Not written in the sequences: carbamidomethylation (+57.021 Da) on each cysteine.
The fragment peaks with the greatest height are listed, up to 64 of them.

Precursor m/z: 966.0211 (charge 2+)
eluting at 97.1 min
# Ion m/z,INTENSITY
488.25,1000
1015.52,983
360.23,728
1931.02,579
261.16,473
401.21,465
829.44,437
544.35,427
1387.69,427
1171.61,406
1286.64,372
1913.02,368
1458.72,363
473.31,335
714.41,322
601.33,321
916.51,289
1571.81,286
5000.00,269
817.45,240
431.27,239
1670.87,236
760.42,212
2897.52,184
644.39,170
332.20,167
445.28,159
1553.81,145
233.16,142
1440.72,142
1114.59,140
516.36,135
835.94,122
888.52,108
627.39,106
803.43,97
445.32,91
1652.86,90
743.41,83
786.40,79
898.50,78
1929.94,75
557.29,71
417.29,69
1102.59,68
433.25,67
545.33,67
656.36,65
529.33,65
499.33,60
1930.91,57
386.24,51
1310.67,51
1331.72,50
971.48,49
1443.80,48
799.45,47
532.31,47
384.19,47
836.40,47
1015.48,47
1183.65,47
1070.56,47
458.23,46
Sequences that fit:
* FLVLATDGVWDLLSPER 0.99
Calculated mass: 1930.0200 Da; Intensity explained: 77%; Neutral mass: 1930.028 Da; Residues whose order the peaks leave open: F1-L2, P15-R17
Annotated peaks: y3 = 401.21 | y4 = 488.25 | y5 = 601.33 | y6 = 714.41 | y7 = 829.44 | y8 = 1015.52 | y9 = 1114.59 | y10 = 1171.61 | y11 = 1286.64 | y12 = 1387.69 | y13 = 1458.72 | y14 = 1571.81 | y14++ = 786.40 | y15 = 1670.87 | y15++ = 835.94 | b2 = 261.16 | b3 = 360.23 | b4 = 473.31 | b5 = 544.35 | b7 = 760.42 | b8 = 817.45 | b9 = 916.51 | b10 = 1102.59 | b13 = 1443.80 | y3-NH3 = 384.19 | y13-H2O = 1440.72 | y15-H2O = 1652.86 | b6-H2O = 627.39 | b9-H2O = 898.50 | a2 = 233.16 | a4 = 445.32 | a5 = 516.36 | a9 = 888.52 | parent = 1931.02

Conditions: Species sampled: Adineta vaga. Recorded for this sample: material: whole animal soluble protein extract. The protein sample was treated with trypsin for digestion. The mass spectrometer was timsTOF Pro.